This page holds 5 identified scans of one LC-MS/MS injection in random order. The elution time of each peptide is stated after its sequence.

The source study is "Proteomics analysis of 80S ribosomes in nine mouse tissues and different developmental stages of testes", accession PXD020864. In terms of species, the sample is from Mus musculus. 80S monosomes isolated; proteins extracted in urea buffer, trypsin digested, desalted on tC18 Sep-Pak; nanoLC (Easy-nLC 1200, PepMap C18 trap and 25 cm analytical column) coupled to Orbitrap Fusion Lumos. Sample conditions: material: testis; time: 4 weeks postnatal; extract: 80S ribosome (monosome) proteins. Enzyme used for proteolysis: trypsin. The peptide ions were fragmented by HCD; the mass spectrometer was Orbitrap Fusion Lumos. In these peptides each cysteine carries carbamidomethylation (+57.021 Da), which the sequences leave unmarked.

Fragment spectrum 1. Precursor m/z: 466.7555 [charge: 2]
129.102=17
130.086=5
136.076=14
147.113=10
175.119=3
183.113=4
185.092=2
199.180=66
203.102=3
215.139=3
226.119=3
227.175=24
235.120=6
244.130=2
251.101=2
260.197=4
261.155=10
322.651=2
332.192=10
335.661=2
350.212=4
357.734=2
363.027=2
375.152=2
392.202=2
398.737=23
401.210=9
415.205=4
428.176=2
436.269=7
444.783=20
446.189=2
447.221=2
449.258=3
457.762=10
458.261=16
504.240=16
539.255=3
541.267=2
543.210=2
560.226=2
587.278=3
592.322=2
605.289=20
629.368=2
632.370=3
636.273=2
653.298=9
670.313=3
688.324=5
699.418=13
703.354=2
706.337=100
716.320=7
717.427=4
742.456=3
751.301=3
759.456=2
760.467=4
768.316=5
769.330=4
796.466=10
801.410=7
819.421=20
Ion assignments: [(147.113, "y1"), (261.155, "y2"), (332.192, "y3"), (447.221, "y4"), (504.240, "y5"), (605.289, "y6"), (706.337, "y7"), (819.421, "y8"), (227.175, "b2"), (129.102, "y1-H2O"), (130.086, "y1-NH3"), (244.130, "y2-NH3"), (587.278, "y6-H2O"), (688.324, "y7-H2O"), (801.410, "y8-H2O"), (401.210, "y8-H2O²⁺"), (199.180, "a2"), (185.092, "int(TT-H2O)"), (203.102, "int(TT)"), (215.139, "int(LT)"), (375.152, "int(TTGD)")]
Interpretation: ILTTGDANK, 99%
Elution time: 12.3 minutes

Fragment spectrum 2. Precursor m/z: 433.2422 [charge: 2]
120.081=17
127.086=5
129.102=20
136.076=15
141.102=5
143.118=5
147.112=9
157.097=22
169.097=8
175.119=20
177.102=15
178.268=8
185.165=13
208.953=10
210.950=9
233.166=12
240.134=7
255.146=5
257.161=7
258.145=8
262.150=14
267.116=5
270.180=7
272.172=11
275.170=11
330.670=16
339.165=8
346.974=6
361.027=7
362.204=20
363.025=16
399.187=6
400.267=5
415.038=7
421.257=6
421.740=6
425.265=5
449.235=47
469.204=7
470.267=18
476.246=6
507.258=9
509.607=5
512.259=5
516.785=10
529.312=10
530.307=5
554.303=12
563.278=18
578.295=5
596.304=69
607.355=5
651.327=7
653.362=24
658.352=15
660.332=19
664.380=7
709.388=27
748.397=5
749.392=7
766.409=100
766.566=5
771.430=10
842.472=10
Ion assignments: [(147.112, "y1"), (275.170, "y2"), (362.204, "y3"), (449.235, "y4"), (596.304, "y5"), (709.388, "y6"), (766.409, "y7"), (157.097, "b2"), (270.180, "b3"), (257.161, "y2-H2O"), (258.145, "y2-NH3"), (578.295, "y5-H2O"), (748.397, "y7-H2O"), (129.102, "a2"), (120.081, "immonium F")]
Interpretation: VGLFSSQK, 99%
Elution time: 30.9 minutes

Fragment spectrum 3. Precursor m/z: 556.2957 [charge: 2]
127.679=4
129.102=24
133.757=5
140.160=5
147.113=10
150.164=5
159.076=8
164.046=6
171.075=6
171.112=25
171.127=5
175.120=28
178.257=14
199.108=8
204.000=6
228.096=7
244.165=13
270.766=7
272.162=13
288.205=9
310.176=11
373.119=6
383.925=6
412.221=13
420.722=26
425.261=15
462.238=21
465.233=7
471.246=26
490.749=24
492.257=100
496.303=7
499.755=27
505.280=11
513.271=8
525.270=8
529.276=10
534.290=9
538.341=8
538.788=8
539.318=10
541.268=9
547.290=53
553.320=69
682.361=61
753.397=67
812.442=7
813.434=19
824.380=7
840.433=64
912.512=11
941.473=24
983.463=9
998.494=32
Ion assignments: [(175.120, "y1"), (288.205, "y2"), (425.261, "y3"), (496.303, "y4"), (553.320, "y5"), (682.361, "y6"), (753.397, "y7"), (840.433, "y8"), (420.722, "y8²⁺"), (941.473, "y9"), (471.246, "y9²⁺"), (998.494, "y10"), (499.755, "y10²⁺"), (171.112, "b2"), (272.162, "b3"), (824.380, "b9"), (462.238, "y9-H2O²⁺"), (490.749, "y10-H2O²⁺"), (412.221, "b5-H2O"), (541.268, "b6-H2O"), (244.165, "a3"), (547.290, "p-H2O²⁺"), (159.076, "int(GT)")]
Interpretation: LGTSAEGAHLR, 99%
Elution time: 14.7 minutes

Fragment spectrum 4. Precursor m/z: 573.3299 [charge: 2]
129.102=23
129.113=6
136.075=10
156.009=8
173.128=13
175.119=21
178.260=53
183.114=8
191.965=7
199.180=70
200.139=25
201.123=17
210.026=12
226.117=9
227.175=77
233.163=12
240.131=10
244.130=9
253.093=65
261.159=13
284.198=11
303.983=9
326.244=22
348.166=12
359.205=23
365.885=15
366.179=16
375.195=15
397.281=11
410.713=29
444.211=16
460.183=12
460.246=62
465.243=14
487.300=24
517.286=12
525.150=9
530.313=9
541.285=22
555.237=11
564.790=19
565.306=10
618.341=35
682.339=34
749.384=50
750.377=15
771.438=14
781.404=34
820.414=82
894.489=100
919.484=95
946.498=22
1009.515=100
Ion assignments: [(175.119, "y1"), (359.205, "y3"), (487.300, "y4"), (618.341, "y5"), (749.384, "y6"), (375.195, "y6²⁺"), (820.414, "y7"), (410.713, "y7²⁺"), (919.484, "y8"), (460.246, "y8²⁺"), (227.175, "b2"), (326.244, "b3"), (397.281, "b4"), (199.180, "a2"), (284.198, "int(IVA)"), (129.113, "immonium R")]
Interpretation: LIVAMMKPSR, 99%
Likely interfering peptide: HDLVMNVYR (2+), giving b2 253.093, b3 366.179, b4 465.243, y5 682.339, y6 781.404, y7 894.489, y8 1009.515
Elution time: 35.4 minutes

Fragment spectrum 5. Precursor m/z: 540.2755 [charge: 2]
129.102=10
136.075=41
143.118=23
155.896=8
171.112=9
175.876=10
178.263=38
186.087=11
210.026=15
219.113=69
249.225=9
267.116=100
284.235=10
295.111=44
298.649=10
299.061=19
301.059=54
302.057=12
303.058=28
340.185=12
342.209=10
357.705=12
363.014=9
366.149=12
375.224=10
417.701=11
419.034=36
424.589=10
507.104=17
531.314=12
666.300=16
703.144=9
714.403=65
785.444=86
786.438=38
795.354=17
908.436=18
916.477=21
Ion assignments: [(375.224, "y3"), (714.403, "y6"), (357.705, "y6²⁺"), (785.444, "y7"), (916.477, "y8"), (295.111, "b2"), (366.149, "b3"), (129.102, "y1-H2O"), (267.116, "a2"), (340.185, "int(PEL)"), (136.075, "immonium Y")]
Interpretation: YMAPELLDK, 98%
Elution time: 50.9 minutes